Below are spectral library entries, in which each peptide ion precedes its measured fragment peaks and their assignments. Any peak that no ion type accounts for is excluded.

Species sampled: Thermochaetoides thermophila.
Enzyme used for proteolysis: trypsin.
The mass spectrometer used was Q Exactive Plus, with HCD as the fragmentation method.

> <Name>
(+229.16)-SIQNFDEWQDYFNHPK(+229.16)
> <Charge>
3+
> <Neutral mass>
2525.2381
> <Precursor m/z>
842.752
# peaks
110.071: 16.9 H immonium
120.080: 7.7 F immonium
136.075: 7.1 Y immonium
159.091: 24.8 W immonium
230.169: 17.0 intact tag
244.091: 3.8 internal QD
252.108: 2.5 internal NH
305.696: 4.8 y3++
317.201: 6.7 b1
362.717: 3.1 y4++
376.274: 19.3 y1
402.291: 2.5 a2
430.170: 5.8 internal WQD
430.283: 7.3 b2
473.327: 100.0 y2
509.271: 3.0 y6-NH3++
517.784: 5.5 y6++
558.343: 7.7 b3
610.385: 10.5 y3
672.386: 14.0 b4
724.427: 10.3 y4
791.458: 2.8 a5
819.459: 7.8 b5
837.076: 7.2 precursor-NH3+++
837.410: 13.2 precursor-NH3+++ 13C
871.496: 7.9 y5
934.479: 24.8 b6
1034.548: 4.1 y6
1035.542: 4.3 y6 13C
1063.523: 43.0 b7
1149.579: 5.8 y7
1150.588: 6.5 y7 13C
1221.608: 3.7 a8
1249.603: 6.2 b8
1250.600: 7.7 b8 13C
1277.651: 3.5 y8
1492.690: 8.0 b10
1493.688: 8.5 b10 13C
Conf.: firm

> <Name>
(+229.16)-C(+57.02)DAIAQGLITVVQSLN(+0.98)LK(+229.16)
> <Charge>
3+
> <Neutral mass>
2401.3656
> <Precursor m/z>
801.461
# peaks
173.128: 4.7 internal TV-CO
186.087: 4.1 internal QG
197.128: 7.7 internal IT-H2O
200.103: 6.1 internal AQ
201.123: 9.2 internal TV
215.138: 5.9 internal IT
228.134: 7.3 internal VQ
230.169: 15.1 intact tag
257.124: 5.6 internal AQG
376.275: 64.9 y1
489.359: 84.3 y2
505.226: 4.8 b2
576.265: 12.0 b3
604.385: 92.3 y3
689.347: 52.3 b4
717.470: 40.0 y4
760.384: 43.9 b5
786.487: 5.0 y5-H2O
804.503: 55.7 y5
888.442: 47.3 b6
914.548: 6.6 y6-H2O
915.537: 15.1 y6-NH3
932.561: 35.3 y6
945.464: 100.0 b7
1013.619: 3.8 y7-H2O
1031.630: 41.0 y7
1058.548: 61.0 b8
1130.695: 10.5 y8
1171.633: 24.2 b9
1231.747: 13.5 y9
1254.665: 18.5 b10-H2O
1272.686: 11.1 b10
1353.735: 7.8 b11-H2O
1371.748: 4.4 b11
1470.817: 5.3 b12
Conf.: firm

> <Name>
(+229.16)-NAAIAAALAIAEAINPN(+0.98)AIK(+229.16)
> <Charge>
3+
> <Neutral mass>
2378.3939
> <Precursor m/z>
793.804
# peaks
157.133: 2.8 internal AI-CO
185.128: 6.3 internal AI
201.086: 5.1 internal AE
230.169: 11.9 intact tag
256.165: 3.4 internal AAI
272.123: 5.6 internal AEA
284.123: 3.7 internal PN(+0.98)A
314.169: 4.2 internal IAE
376.274: 24.8 y1
385.207: 4.7 internal AIAE
386.741: 16.5 y5++
443.762: 3.3 y6++
486.286: 3.5 b3
489.358: 15.5 y2
560.396: 51.0 y3
599.371: 6.6 b4
658.400: 5.6 y4-NH3
670.406: 12.0 b5
675.422: 35.3 y4
741.443: 14.4 b6
772.475: 100.0 y5
784.482: 3.6 a7
812.481: 55.7 b7
886.515: 18.5 y6
925.565: 23.5 b8
996.601: 44.6 b9
999.602: 12.9 y7
1070.633: 9.5 y8
1109.681: 11.2 b10
1180.721: 4.9 b11
1199.683: 6.4 y9
1270.715: 3.6 y10
1380.798: 3.1 b13
Conf.: firm

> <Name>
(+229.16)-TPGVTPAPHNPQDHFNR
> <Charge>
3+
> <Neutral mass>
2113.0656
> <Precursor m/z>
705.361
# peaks
110.071: 5.7 H immonium
169.096: 5.0 internal PA
175.119: 8.7 y1
207.123: 15.9 internal PH-CO
230.169: 10.9 intact tag
235.118: 19.9 internal PH
252.108: 4.5 internal HN
303.223: 6.3 a1
331.217: 19.6 b1
349.161: 14.6 internal PHN
436.229: 3.5 y3
457.216: 6.2 y7++
485.291: 8.1 b3
514.240: 3.7 y8++
523.285: 4.9 internal PGVTPA
544.307: 14.4 b9++
556.364: 7.0 a4
573.288: 46.4 y4
582.768: 4.1 y9++
584.360: 24.9 b4
601.328: 15.2 b10++
631.293: 24.6 y10++
667.396: 13.9 b5-H2O
685.406: 48.7 b5
688.314: 6.9 y5
689.301: 4.2 internal PHNPQD
699.356: 3.7 precursor-H2O+++
699.687: 7.0 precursor-NH3+++
715.336: 9.4 y12++
771.398: 4.8 b13++
816.372: 4.0 y6
825.501: 17.3 a7
853.496: 73.4 b7
892.432: 9.3 y16++
895.415: 3.9 y7-H2O
896.394: 7.6 y7-NH3
913.426: 100.0 y7
1010.444: 8.2 y8-NH3
1027.467: 44.8 y8
1087.606: 3.4 b9
1164.526: 14.4 y9
1244.556: 3.8 y10-NH3
1261.580: 17.8 y10
1332.620: 4.1 y11
1429.669: 6.6 y12
Conf.: firm

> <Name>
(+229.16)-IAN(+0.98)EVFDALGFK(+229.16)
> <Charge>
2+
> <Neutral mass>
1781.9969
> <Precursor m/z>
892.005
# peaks
120.080: 26.2 F immonium
230.169: 100.0 intact tag
315.258: 16.5 a1
343.253: 24.2 b1
376.274: 54.6 y1
414.291: 18.8 b2
529.316: 47.4 b3
580.365: 28.2 y3
658.362: 27.7 b4
693.452: 11.2 y4
757.428: 22.8 b5
764.485: 44.0 y5
879.513: 19.4 y6
882.994: 23.7 precursor-H2O++
904.500: 14.1 b6
1019.521: 57.5 b7
1062.559: 29.5 a8
1090.559: 27.6 b8
1203.645: 20.4 b9
1254.689: 25.4 y9
1260.672: 10.9 b10
1369.719: 14.0 y10
1440.753: 20.0 y11
Conf.: firm